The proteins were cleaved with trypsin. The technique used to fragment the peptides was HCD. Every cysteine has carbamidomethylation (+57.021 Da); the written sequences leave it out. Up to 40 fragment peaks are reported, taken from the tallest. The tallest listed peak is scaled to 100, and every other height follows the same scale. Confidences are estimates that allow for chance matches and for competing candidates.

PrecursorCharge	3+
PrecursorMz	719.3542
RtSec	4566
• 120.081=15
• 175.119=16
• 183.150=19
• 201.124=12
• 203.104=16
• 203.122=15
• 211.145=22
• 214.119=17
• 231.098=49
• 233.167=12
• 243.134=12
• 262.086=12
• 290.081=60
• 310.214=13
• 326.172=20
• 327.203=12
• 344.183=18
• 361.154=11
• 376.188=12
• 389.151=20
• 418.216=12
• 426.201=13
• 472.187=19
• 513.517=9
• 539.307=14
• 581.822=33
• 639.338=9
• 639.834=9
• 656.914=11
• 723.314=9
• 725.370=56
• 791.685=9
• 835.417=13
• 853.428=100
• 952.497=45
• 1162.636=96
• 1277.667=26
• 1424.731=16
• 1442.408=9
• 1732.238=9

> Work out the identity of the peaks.
m/z 120.081: imm(F)
m/z 175.119: y1+
m/z 183.150: internal PL-CO
m/z 201.124: internal VT
m/z 203.104: internal TE-CO
m/z 211.145: internal PL
m/z 231.098: internal TE
m/z 243.134: internal EL
m/z 262.086: a2+
m/z 290.081: b2+
m/z 310.214: internal PLV
m/z 326.172: internal DPL
m/z 344.183: internal TEL
m/z 361.154: a3+
m/z 376.188: internal LFD
m/z 389.151: b3+
m/z 418.216: y7-H2O++
m/z 472.187: b4-H2O+
m/z 539.307: y4+
m/z 581.822: y10++
m/z 639.338: y11++
m/z 725.370: y6+
m/z 835.417: y7-H2O+
m/z 853.428: y7+
m/z 952.497: y8+
m/z 1162.636: y10+
m/z 1277.667: y11+
m/z 1424.731: y12+

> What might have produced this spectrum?
[Carbamyl]-DMVTELFDPLVQGEVQHR (confidence 99%)

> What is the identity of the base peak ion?
The signal at m/z 853.428 corresponds to y7+, namely the last 7 residues (QGEVQHR), charge 1+.

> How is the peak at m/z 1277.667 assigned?
What appears at m/z 1277.667 is y11+, namely the last 11 residues (DPLVQGEVQHR), charge 1+.

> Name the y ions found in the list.
y1, y4, y6, y7, y8, y10, y11 and y12.

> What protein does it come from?
EKC/KEOPS complex subunit GON7 (GON7, Q9BXV9), residues 42 to 59.